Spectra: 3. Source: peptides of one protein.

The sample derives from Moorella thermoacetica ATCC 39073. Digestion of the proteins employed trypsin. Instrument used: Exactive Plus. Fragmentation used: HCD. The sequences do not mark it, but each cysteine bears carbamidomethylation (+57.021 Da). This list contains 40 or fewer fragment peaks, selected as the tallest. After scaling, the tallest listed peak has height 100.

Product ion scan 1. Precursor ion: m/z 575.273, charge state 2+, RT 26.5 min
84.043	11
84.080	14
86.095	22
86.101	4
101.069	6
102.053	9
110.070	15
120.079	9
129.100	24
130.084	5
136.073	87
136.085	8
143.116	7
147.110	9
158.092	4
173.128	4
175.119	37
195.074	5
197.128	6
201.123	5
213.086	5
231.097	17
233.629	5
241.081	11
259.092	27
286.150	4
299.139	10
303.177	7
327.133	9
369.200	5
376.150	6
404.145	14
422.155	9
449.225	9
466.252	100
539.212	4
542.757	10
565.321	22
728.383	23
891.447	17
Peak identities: 84.043 immonium E-H2O | 102.053 a1 | 110.070 immonium H | 136.073 immonium Y | 158.092 y1-NH3 | 175.119 y1 | 197.128 int(VP) | 231.097 a2 | 233.629 y4^2 | 241.081 b2-H2O | 259.092 b2 | 299.139 int(YY-CO) | 327.133 int(YY) | 369.200 y3 | 404.145 b3-H2O | 422.155 b3 | 449.225 y4-NH3 | 466.252 y4 | 565.321 y5 | 728.383 y6 | 891.447 y7
Sequence: EEYYVPGHR
Probability: 0.90

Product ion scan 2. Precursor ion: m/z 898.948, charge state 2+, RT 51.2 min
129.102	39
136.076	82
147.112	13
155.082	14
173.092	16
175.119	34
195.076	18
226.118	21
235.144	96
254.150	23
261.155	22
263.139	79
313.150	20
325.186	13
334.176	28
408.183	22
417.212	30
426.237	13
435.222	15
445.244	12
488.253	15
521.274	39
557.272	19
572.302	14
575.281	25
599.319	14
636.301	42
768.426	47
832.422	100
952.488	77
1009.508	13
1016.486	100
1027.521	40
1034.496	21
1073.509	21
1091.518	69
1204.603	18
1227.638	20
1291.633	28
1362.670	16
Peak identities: 129.102 y1-H2O | 136.076 immonium Y | 147.112 y1 | 155.082 int(AT-H2O) | 173.092 int(AT) | 235.144 a2 | 261.155 y2 | 263.139 b2 | 334.176 b3 | 417.212 b4-H2O | 435.222 b4 | 488.253 b5-H2O | 521.274 y4 | 572.302 y5-CH4SO | 575.281 b6-H2O | 636.301 y5 | 768.426 y7-CH4SO | 832.422 y7 | 1016.486 y8-H2O | 1027.521 y9-CH4SO | 1034.496 y8 | 1073.509 y9-H2O | 1091.518 y9 | 1204.603 y10 | 1227.638 y11-CH4SO | 1291.633 y11 | 1362.670 y12
Sequence: YVATASIGW(+15.99)PVDLM(+15.99)NK
Probability: 0.90

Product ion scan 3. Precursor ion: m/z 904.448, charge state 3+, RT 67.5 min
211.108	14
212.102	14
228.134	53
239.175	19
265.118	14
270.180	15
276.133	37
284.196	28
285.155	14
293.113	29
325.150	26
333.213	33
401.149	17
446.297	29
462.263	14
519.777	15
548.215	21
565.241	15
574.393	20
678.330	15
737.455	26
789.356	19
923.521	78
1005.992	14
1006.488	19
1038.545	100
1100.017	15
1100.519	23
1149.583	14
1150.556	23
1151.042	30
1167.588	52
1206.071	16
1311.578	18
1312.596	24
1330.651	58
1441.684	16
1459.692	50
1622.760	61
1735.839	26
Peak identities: 228.134 int(VQ) | 265.118 int(YE-CO) | 276.133 int(FQ) | 284.196 b3 | 293.113 int(YE) | 333.213 y3 | 446.297 y4 | 462.263 y8^2 | 519.777 y9^2 | 574.393 y5 | 737.455 y6 | 923.521 y8 | 1005.992 y16^2 | 1006.488 y16^2 isotope | 1038.545 y9 | 1100.017 y18^2 | 1100.519 y18^2 isotope | 1149.583 y10-H2O | 1167.588 y10 | 1330.651 y11 | 1441.684 y12-H2O | 1459.692 y12 | 1622.760 y13 | 1735.839 y14
Sequence: LAVQTGMFQLYEYEN(+0.98)GEYKLSVK
Probability: 0.99

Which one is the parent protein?
Oxalate oxidoreductase subunit beta (Moth_1591, Q2RI42).

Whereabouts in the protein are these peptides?
EEYYVPGHR (14-22), YVATASIGWPVDLMNK (191-206), LAVQTGMFQLYEYENGEYKLSVK (242-264).

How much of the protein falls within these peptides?
That is 48 of 314 residues, so 15%.